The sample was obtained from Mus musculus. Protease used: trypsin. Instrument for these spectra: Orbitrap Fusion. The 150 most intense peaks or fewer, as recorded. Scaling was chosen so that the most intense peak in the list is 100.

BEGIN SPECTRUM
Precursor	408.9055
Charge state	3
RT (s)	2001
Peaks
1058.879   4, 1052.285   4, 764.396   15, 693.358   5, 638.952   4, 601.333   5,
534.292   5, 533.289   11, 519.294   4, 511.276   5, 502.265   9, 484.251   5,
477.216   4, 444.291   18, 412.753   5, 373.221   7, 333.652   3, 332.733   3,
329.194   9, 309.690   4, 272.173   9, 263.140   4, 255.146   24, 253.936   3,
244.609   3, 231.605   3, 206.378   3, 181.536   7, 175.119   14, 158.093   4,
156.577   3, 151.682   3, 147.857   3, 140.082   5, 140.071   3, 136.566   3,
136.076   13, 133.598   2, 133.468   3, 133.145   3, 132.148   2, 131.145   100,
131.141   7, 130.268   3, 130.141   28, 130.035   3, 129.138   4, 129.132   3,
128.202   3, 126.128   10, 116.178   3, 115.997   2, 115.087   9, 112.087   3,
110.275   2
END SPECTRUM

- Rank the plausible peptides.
  (tmtpro)-RYVETPR
Confidence: 0.99

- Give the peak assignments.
    131.145 tag reporter
  130.141 tag reporter
  255.146 y2-NH3
  764.396 y6
  175.119 y1
  136.076 immonium Y
  126.128 tag reporter
  502.265 y4
  272.173 y2
  373.221 y3
  131.141 tag reporter
  601.333 y5
  484.251 y4-H2O
  129.138 tag reporter
  263.140 int(YV)
  158.093 y1-NH3
  133.145 tag reporter
  129.132 tag reporter
  112.087 immonium R-NH3
  132.148 tag reporter

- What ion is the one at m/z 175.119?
  The m/z 175.119 peak is y1, meaning the last residue (R), charge 1+.